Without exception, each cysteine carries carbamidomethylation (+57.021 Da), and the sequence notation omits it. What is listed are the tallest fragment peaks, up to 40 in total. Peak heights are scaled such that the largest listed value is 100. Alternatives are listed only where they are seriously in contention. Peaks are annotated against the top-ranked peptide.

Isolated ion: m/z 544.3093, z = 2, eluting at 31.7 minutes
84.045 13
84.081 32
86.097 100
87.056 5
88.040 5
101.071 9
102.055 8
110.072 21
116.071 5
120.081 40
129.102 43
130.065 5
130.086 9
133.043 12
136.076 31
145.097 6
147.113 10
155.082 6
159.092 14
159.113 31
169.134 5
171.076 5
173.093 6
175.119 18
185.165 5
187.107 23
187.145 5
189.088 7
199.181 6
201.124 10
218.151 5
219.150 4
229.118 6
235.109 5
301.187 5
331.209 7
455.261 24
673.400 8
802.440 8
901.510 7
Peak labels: 86.097 (L/I immonium) | 159.113 (a2) | 187.107 (b2) | 175.119 (y1) | 84.045 (E-H2O immonium) | 101.071 (Q immonium) | 802.440 (y7) | 102.055 (E immonium) | 673.400 (y6) | 901.510 (y8) | 331.209 (y3)
Sequence: SVVEQTLGVR, probability 99%
Calculated mass: 1086.6033 Da | Error: +0.7 ppm | Share of listed intensity explained: 41% | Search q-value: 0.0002 | Protein match: IF rod domain-containing protein (RRG08_054464, A0AAE1CTR4) | Protein's organism: Elysia crispata | Order not fixed by the main ion series: S1-V2, Q5-L7, G8-V9

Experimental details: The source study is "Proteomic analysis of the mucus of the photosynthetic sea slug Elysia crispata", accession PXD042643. Derived from Elysia crispata. Sample details: material: mucus; time: adult. Proteolysis: trypsin. The measurements used Q Exactive as the mass spectrometer and HCD for fragmentation.